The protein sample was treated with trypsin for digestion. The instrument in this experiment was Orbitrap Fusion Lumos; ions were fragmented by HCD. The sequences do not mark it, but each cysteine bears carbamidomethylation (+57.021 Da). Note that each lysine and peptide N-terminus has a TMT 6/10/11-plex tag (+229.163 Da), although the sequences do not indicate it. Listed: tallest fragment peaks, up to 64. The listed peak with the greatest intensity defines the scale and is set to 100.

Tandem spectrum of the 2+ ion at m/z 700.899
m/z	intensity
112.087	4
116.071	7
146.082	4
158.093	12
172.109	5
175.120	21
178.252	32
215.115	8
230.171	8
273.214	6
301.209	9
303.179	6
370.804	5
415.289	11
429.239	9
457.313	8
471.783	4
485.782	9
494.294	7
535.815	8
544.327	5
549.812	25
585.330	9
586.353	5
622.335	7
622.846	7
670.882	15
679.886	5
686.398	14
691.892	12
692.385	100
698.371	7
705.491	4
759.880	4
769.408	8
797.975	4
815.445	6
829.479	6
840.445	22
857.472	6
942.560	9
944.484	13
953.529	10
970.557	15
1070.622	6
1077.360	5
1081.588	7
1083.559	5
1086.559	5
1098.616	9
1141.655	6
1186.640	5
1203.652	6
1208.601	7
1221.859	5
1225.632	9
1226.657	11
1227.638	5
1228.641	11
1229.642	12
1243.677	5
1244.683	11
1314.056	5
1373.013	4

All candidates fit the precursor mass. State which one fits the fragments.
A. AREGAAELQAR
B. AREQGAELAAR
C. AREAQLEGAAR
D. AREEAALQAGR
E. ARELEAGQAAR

(D)
Matched b and y ions: 7 for A, 7 for B, 7 for C, 16 for D and 7 for E.

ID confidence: firm, 99%
What each peak is:
- 112.087: imm. R-NH3
- 158.093: y1-NH3
- 175.120: y1
- 215.115: y2-NH3
- 230.171: intact tag
- 273.214: a1
- 301.209: b1
- 303.179: y3
- 429.239: b6(2+)
- 457.313: b2
- 485.782: b7(2+)
- 544.327: y5
- 549.812: b8(2+)
- 585.330: b9(2+)
- 586.353: b3
- 686.398: y7
- 691.892: precursor-H2O(2+)
- 692.385: precursor-NH3(2+)
- 698.371: b4-NH3
- 769.408: b5-NH3
- 815.445: y8
- 829.479: a6
- 840.445: b6-NH3
- 857.472: b6
- 942.560: a7
- 944.484: y9
- 953.529: b7-NH3
- 970.557: b7
- 1070.622: a8
- 1081.588: b8-NH3
- 1083.559: y10-NH3
- 1098.616: b8